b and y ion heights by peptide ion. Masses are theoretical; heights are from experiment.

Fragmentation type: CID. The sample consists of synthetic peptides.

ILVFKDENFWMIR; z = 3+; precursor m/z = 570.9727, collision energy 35
175.119 30 y(1)
227.175 110 b(2)
288.203 30 y(2)
303.165 40 y(4)²⁺
326.244 30 b(3)
376.699 10 y(5)²⁺
419.243 50 y(3)
473.312 10 b(4)
480.263 20 b(8)²⁺
498.242 10 y(7)²⁺
553.798 190 b(9)²⁺
555.755 20 y(8)²⁺
605.323 70 y(4)
619.803 20 y(9)²⁺
646.837 30 b(10)²⁺
693.337 190 y(10)²⁺
742.871 999 y(11)²⁺
752.391 10 y(5)
799.413 80 y(12)²⁺
959.520 10 b(8)
1106.588 10 b(9)

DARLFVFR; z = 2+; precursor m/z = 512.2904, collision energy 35
175.119 20 y(1)
322.187 10 y(2)
419.258 10 y(6)²⁺
421.256 20 y(3)
454.777 999 y(7)²⁺
568.324 50 y(4)
603.325 10 b(5)
681.408 70 y(5)
702.393 40 b(6)
849.462 40 b(7)

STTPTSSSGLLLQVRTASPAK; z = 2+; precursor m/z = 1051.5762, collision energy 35
315.203 50 y(3)
402.235 50 y(4)
473.272 20 y(5)
574.320 40 y(6)
720.930 20 y(14)²⁺
730.421 200 y(7)
749.331 50 b(8)
764.446 30 y(15)²⁺
806.353 20 b(9)
807.962 70 y(16)²⁺
815.444 20 b(16)²⁺
829.489 220 y(8)
850.963 20 b(17)²⁺
858.486 200 y(17)²⁺
894.479 20 b(18)²⁺
907.013 999 y(18)²⁺
919.437 60 b(10)
943.005 60 b(19)²⁺
957.548 529 y(9)
978.523 40 b(20)²⁺
1008.060 90 y(20)²⁺
1032.521 60 b(11)
1070.632 220 y(10)
1145.605 40 b(12)
1183.716 240 y(11)
1273.663 30 b(13)
1296.800 50 y(12)
1353.821 170 y(13)
1372.732 30 b(14)
1440.853 150 y(14)
1527.885 90 y(15)
1528.833 110 b(15)
1614.917 50 y(16)
1629.881 30 b(16)
1700.918 90 b(17)
1715.965 30 y(17)
1787.950 220 b(18)
1813.018 50 y(18)

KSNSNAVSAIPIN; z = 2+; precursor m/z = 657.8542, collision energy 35
343.198 549 y(3)
456.282 40 y(4)
486.759 20 b(10)²⁺
527.319 20 y(5)
535.285 80 b(11)²⁺
591.828 70 b(12)²⁺
602.289 10 b(6)
614.351 70 y(6)
701.358 110 b(7)
713.419 10 y(7)
788.390 20 b(8)
859.427 60 b(9)
972.511 999 b(10)
1182.648 20 b(12)

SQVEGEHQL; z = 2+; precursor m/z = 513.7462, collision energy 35
216.098 609 b(2)
260.160 10 y(2)
315.166 270 b(3)
384.170 10 b(7)²⁺
397.219 190 y(3)
406.201 40 y(7)²⁺
444.209 190 b(4)
448.199 120 b(8)²⁺
470.230 30 y(8)²⁺
501.230 30 b(5)
526.262 40 y(4)
583.283 380 y(5)
630.273 80 b(6)
712.326 589 y(6)
767.332 30 b(7)
811.394 999 y(7)

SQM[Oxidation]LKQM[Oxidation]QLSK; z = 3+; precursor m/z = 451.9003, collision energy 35
216.098 200 b(2)
234.145 30 y(2)
347.229 20 y(3)
363.133 40 b(3)
366.689 20 b(6)²⁺
375.694 40 y(6)²⁺
440.207 170 b(7)²⁺
475.287 20 y(4)
476.217 30 b(4)
496.284 310 y(8)²⁺
504.236 10 b(8)²⁺
560.778 60 b(9)²⁺
569.802 999 y(9)²⁺
604.312 30 b(5)
622.323 20 y(5)
633.831 30 y(10)²⁺
750.381 20 y(6)

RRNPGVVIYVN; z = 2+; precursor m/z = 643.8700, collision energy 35
390.235 222 b(7)²⁺
427.252 222 b(3)
446.777 333 b(8)²⁺
528.309 999 b(9)²⁺
577.843 999 b(10)²⁺
860.488 111 y(8)